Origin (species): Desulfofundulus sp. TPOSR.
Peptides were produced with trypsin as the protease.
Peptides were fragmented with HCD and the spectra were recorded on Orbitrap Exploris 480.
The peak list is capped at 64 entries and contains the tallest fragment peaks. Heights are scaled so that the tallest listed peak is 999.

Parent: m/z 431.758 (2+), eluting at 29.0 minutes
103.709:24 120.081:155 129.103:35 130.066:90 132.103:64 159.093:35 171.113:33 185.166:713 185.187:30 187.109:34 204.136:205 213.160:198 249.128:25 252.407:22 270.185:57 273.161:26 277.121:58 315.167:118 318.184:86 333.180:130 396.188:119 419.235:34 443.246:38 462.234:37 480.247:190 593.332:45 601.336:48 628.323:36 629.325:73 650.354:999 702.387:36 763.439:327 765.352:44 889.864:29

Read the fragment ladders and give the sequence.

The precursor m/z of 431.758 at charge 2+ translates to a neutral mass of 861.501 Da.

y series, C-terminal residue first, counted from water plus a proton (19.018):
y2 204.136: +185.118 = a mass that would fit G + K
y3 333.180: +129.044 = E
y4 480.247: +147.067 = F
y5 593.332: +113.085 = L/I
y6 650.354: +57.022 = G
y7 763.439: +113.085 = L/I
Going from the last y ion to the whole peptide (MH+): 99.07 = V

b ladder from the N-terminus, baseline proton = 1.007:
b2 213.160: +212.153 = a mass that would fit L/I + V
b3 270.185: +57.025 = G

Reading, N- to C-terminus: VLGLFE[gap 185.118] (unresolved stretches are given as masses). Any L could be I.

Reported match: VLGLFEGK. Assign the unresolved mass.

GK accounts for the 185.118 gap (calc. 185.116).
Its calculated mass is 861.496 Da, and the precursor gives 861.501.

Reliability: confident
Marked peaks:
* 650.354 = y6
* 185.166 = a2
* 763.439 = y7
* 204.136 = y2
* 213.160 = b2
* 480.247 = y4
* 120.081 = immonium F
* 333.180 = y3
* 315.167 = y3-18
* 318.184 = int. GLF
* 277.121 = int. FE
* 270.185 = b3
* 593.332 = y5
* 462.234 = y4-18
* 129.103 = y1-18
* 187.109 = y2-17
* 171.113 = int. LG